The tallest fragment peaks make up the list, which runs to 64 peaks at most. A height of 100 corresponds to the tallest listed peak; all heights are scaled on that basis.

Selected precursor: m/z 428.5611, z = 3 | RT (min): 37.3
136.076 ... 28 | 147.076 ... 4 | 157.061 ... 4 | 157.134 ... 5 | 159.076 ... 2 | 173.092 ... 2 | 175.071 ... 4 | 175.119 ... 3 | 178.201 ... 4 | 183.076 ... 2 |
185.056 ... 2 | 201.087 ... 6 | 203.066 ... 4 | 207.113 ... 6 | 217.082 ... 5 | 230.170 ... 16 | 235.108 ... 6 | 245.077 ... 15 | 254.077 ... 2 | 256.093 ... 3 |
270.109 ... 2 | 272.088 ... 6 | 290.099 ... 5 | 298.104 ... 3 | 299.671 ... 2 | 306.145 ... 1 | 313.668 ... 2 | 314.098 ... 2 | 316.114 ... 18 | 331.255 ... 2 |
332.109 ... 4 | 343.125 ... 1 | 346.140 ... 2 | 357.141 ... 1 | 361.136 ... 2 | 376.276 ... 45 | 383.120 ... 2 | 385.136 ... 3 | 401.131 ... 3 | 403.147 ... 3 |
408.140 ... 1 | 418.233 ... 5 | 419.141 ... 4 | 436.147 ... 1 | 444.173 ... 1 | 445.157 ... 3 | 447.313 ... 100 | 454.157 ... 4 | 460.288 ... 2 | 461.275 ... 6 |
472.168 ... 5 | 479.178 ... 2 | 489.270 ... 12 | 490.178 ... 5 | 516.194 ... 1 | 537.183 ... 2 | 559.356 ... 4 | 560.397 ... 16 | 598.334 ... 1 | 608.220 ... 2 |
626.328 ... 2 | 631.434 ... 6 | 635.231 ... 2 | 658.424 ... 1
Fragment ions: 376.28 -> y(1) +K(tmt) | 447.31 -> y(2) +A | 560.40 -> y(3) +I | 631.43 -> y(4) +A | 175.07 -> b(2) +SS | 290.10 -> b(3) +D | 419.14 -> b(4) +E | 490.18 -> b(5) +A | 157.06 -> b(2)-H2O | 272.09 -> b(3)-H2O | 401.13 -> b(4)-H2O | 472.17 -> b(5)-H2O | 635.23 -> b(6)-H2O | 147.08 -> a(2) | 173.09 -> internal EA-CO | 183.08 -> internal EA-H2O | 185.06 -> internal SD-H2O | 201.09 -> internal EA | 203.07 -> internal SD | 207.11 -> internal AY-CO | 217.08 -> internal DE-CO | 235.11 -> internal AY | 245.08 -> internal DE | 298.10 -> internal DEA-H2O | 306.15 -> internal AYA | 314.10 -> internal SDE-H2O | 316.11 -> internal DEA | 332.11 -> internal SDE | 403.15 -> internal SDEA | 479.18 -> internal DEAY | 136.08 -> imm(Y) | 230.17 -> whole tag
Best match: SSDEAYAIAK(tmt) (confidence 0.99)
Modified residues: a TMT 6/10/11-plex tag on K10
Elemental formula: C53[13C]4H91N12[15N]O20
Theoretical neutral mass: 1282.6608 Da
Precursor error: +0.5 ppm
Share of listed intensity explained: 79%
Bond coverage: 8 of 9
Protein: Succinate--CoA ligase [ADP-forming] subunit beta, mitochondrial (Sucla2, Q9Z2I9)
Residues: 79-88
Order not shown by the fragments: none

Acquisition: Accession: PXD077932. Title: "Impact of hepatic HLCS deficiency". This sample is of Mus musculus origin. Sample details: run type: fraction series; material: liver; genotype: Hlcs floxed; time: 24 h fasted; tmt mix: eGFP-injected control and iCre-injected Hlcs liver knockout; fraction: 7. enzyme=trypsin. The instrument in this experiment was Orbitrap Fusion Lumos; ions were fragmented by HCD.